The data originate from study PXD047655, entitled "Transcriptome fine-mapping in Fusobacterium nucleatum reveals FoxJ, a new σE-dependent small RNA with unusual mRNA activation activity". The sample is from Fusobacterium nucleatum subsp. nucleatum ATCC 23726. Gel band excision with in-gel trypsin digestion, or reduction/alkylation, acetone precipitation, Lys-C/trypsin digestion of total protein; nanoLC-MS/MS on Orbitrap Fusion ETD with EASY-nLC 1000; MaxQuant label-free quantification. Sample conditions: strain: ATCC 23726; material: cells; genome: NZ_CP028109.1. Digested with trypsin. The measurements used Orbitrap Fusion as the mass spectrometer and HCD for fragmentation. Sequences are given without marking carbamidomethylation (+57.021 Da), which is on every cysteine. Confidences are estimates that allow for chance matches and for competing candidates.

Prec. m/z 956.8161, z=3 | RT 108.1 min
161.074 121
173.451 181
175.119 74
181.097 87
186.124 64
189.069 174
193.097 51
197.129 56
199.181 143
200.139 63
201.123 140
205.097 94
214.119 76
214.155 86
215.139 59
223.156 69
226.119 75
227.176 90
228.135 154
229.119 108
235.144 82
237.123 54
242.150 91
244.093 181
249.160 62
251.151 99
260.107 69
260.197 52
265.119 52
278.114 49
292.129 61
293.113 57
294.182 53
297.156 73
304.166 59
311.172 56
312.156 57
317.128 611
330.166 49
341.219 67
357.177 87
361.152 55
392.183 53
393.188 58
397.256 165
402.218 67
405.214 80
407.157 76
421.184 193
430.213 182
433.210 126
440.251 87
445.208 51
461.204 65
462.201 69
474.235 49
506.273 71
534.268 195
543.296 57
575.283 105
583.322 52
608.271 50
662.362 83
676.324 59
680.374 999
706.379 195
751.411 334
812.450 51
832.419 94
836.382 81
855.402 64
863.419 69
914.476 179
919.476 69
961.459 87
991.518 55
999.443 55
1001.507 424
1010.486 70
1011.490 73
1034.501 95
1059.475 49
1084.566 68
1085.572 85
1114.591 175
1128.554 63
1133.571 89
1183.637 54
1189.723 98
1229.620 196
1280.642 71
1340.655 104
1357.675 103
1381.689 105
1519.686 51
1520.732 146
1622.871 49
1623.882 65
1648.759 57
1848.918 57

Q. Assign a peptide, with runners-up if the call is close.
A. GMQILNVTYGGTLYQDISYAPGEHIK 0.99

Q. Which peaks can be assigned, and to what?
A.
161.07  a2
189.07  b2
226.12  internal APG
260.20  y2
278.11  internal YGG
317.13  b3
341.22  internal ILN
357.18  internal QDI
397.26  y3
402.22  a4
405.21  internal LYQ
407.16  internal YQD
421.18  internal PGEH
430.21  b4
534.27  internal PGEHI
543.30  b5
583.32  y5
662.36  y6-H2O
680.37  y6
751.41  y7
914.48  y8
1001.51  y9
1114.59  y10
1229.62  y11
1340.66  y12-NH3
1357.68  y12
1520.73  y13
1848.92  y17
Probable second peptide in the scan: DSNKYEVYMLPTLQVSYKPTDFVK/3 at m/z 955.81, with b4 445.21, b5 608.27, y6 706.38, b7 836.38, b8 999.44, y9 1084.57, y10 1183.64, y14 1622.87